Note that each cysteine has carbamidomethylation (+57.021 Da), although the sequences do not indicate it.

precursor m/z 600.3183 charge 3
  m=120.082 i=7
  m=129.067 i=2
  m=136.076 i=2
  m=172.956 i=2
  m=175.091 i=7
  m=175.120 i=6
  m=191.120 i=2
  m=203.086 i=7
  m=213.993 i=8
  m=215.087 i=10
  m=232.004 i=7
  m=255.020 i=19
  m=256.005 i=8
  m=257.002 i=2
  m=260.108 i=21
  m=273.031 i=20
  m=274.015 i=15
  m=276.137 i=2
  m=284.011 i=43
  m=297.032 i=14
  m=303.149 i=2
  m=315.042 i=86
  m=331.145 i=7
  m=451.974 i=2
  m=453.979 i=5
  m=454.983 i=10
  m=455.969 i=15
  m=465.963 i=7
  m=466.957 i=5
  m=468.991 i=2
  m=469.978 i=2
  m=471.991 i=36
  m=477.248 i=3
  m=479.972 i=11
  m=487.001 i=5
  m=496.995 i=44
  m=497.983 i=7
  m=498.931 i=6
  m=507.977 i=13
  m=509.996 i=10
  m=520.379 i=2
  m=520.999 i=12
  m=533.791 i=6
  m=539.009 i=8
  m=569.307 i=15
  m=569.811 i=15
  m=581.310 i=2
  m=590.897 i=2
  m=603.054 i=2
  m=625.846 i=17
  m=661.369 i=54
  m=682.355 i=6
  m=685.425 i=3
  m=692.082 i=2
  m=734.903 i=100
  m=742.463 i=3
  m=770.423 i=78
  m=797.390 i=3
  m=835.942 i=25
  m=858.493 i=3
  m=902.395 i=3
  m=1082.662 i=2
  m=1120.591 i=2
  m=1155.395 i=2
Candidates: {"GAMAFALAIRDTATYAR": "99%"}
Modifications: none
Molecular formula: C79H127N23O23S
Calculated mass: 1797.9196 Da
Precursor error: +7.5 ppm
Bonds covered: 12 of 16
From protein: Sodium/hydrogen exchanger 6 (SLC9A6, Q92581)
Labelled peaks:
- y13²⁺, 734.90
- y14²⁺, 770.42
- y12²⁺, 661.37
- y15²⁺, 835.94
- b3, 260.11
- y11²⁺, 625.85
- y10²⁺ M+1, 569.81
- y10²⁺, 569.31
- b4, 331.15
- int. AM, 203.09
- int. AM-CO, 175.09
- immonium F, 120.08
- y1, 175.12
- y9²⁺, 533.79
- y6, 682.36
- y7, 797.39
- y8²⁺, 477.25
- a4, 303.15
- y5, 581.31
- immonium Y, 136.08
- b2, 129.07
- y10-NH3, 1120.59

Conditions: Material from Homo sapiens was analysed. The protease used was trypsin. Ions fragmented via HCD.